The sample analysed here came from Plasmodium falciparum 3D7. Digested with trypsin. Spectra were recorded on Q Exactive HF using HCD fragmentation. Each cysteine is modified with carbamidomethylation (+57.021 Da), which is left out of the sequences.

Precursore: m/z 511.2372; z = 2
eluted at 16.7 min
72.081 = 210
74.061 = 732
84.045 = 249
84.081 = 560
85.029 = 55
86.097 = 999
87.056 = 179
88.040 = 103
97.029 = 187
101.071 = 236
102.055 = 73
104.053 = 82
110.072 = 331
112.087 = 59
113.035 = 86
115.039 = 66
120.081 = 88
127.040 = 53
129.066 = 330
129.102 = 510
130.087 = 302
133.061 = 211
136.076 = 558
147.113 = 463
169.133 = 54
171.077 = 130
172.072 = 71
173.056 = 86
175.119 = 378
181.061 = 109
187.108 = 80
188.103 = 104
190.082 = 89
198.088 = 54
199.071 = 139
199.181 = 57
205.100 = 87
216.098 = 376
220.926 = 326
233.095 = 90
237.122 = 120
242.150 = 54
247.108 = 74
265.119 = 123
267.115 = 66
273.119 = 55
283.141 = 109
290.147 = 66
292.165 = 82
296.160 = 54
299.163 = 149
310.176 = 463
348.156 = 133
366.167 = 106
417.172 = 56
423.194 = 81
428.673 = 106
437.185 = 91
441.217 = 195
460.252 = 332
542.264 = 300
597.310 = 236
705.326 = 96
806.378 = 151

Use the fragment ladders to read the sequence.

Taking the precursor at m/z 511.2372 with its charge of 2+, we get a neutral mass of 1020.460 Da.

y series, C-terminal residue first, counted from water plus a proton (19.018):
y1 147.113: +128.095 = K
y2 310.176: +163.063 = Y
y3 441.217: +131.041 = M
y4 542.264: +101.047 = T
y5 705.326: +163.062 = Y
y6 806.378: +101.052 = T
Step from the final y ion to the whole peptide (MH+): 215.09 = a gap that fits N + T, or Q + S (order open)

These steps get as far as [gap 215.09]TYTMYK, leaving the gaps open.

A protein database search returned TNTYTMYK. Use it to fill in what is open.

TN weighs 215.091, for the gap of 215.09.
Calculated mass 1020.459 Da; observed 1020.460 Da.

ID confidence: very high
Identified fragments: 147.113 = y_1, 310.176 = y_2, 441.217 = y_3, 542.264 = y_4, 705.326 = y_5, 806.378 = y_6, 216.098 = b_2, 129.102 = y_1-18, 130.087 = y_1-17, 292.165 = y_2-18, 198.088 = b_2-18, 199.071 = b_2-17, 74.061 = a_1, 188.103 = a_2, 348.156 = int(TYT-18), 366.167 = int(TYT), 84.081 = imm. K-17, 87.056 = imm. N, 104.053 = imm. M, 136.076 = imm. Y